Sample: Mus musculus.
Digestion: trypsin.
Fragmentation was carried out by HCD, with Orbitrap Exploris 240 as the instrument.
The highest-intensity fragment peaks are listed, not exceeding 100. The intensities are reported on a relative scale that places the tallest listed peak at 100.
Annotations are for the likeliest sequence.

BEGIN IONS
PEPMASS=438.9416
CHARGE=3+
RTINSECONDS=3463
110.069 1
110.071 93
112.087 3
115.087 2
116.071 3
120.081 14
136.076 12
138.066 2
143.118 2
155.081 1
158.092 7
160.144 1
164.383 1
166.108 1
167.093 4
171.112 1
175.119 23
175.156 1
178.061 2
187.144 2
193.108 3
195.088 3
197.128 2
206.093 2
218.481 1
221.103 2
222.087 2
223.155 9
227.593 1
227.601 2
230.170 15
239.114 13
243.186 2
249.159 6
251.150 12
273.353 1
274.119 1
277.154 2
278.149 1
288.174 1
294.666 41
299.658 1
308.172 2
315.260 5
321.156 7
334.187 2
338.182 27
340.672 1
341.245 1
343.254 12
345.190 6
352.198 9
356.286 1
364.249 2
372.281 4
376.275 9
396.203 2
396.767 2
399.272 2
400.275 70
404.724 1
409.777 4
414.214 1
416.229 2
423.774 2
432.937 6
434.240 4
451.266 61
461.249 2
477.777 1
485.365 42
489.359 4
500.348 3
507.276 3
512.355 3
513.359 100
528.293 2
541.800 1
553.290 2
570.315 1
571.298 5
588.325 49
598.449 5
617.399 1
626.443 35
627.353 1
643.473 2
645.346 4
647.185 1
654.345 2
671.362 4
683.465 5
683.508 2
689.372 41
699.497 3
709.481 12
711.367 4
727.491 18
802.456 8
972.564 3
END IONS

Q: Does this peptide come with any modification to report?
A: Yes, namely a TMT 6/10/11-plex tag on the N-terminus.

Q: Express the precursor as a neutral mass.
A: Take the m/z, subtract 1.00728, multiply what remains by 3, and you get 1313.803 Da.

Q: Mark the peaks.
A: 175.119 y1; 338.182 y2; 451.266 y3; 588.325 y4; 294.666 y4^2; 689.372 y5; 345.190 y5^2; 802.456 y6; 972.564 y8; 343.254 b1; 400.275 b2; 513.359 b3; 626.443 b4; 727.491 b5; 158.092 y1-NH3; 321.156 y2-NH3; 434.240 y3-NH3; 570.315 y4-H2O; 571.298 y4-NH3; 671.362 y5-H2O; 477.777 y8-H2O^2; 709.481 b5-H2O; 423.774 b6-H2O^2; 315.260 a1; 372.281 a2; 485.365 a3; 598.449 a4; 699.497 a5; 432.937 precursor-H2O^3; 143.118 int(GI-CO); 171.112 int(GI); 221.103 int(TH-H2O); 223.155 int(HL-CO); 239.114 int(TH); 249.159 int(LY-CO); 251.150 int(HL); 277.154 int(LY); 334.187 int(LTH-H2O); 352.198 int(LTH); 414.214 int(HLY); 110.071 imm. H; 112.087 imm. R-NH3; 136.076 imm. Y; 230.170 cleaved tag

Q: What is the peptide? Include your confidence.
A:
#1 [+229.1629]-LGILTHLYR 99%